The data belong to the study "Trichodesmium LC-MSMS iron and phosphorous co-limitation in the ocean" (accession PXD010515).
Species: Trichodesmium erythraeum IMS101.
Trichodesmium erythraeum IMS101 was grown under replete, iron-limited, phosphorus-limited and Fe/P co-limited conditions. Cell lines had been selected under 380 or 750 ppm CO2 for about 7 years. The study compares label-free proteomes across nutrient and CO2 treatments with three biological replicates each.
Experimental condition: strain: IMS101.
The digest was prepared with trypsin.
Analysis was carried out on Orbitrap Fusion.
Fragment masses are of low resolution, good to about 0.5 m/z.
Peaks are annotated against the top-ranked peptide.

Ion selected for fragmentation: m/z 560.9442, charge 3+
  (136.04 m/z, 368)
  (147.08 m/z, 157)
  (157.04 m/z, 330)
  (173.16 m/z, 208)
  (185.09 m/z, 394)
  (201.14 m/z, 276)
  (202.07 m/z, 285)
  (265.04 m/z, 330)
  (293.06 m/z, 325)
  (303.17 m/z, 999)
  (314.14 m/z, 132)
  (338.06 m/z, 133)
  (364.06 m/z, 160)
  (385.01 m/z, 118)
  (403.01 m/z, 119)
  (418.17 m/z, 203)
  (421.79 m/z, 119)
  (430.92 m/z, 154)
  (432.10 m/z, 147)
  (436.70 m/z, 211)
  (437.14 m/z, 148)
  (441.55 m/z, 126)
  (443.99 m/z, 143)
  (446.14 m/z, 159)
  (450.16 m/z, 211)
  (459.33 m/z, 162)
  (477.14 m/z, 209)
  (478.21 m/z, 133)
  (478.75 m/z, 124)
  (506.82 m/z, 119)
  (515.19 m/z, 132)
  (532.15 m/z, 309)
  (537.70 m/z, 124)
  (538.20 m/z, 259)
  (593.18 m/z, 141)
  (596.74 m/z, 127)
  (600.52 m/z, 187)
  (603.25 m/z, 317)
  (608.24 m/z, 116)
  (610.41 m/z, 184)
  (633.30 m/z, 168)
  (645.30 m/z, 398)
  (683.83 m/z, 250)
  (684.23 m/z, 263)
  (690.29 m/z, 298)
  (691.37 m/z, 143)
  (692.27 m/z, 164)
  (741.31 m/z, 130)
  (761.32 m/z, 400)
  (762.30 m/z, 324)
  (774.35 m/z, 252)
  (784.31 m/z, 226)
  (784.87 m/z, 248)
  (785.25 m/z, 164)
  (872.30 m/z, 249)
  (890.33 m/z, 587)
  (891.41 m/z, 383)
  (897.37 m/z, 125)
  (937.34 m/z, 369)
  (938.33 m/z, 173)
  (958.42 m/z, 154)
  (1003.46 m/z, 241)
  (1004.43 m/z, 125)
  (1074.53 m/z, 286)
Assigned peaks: 136.04 Y immonium, 147.08 y1, 173.16 a2, 201.14 b2, 303.17 y2, 418.17 y3, 446.14 y8^2, 538.20 y10^2, 603.25 y5, 684.23 y12^2, 690.29 y6, 691.37 y6 isotope, 741.31 y13^2, 761.32 y7, 784.31 y14^2, 890.33 y8, 891.41 y8 isotope, 1003.46 y9, 1004.43 y9 isotope, 1074.53 y10
Likeliest peptide: ISNYEALEASGQDRK
Posterior probability: 99%
Could also be: nothing close
Chemical formula: C70H113N21O27
Explained intensity: 41%
Bonds covered: 12 of 14
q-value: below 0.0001
Observed mass: 1679.811 Da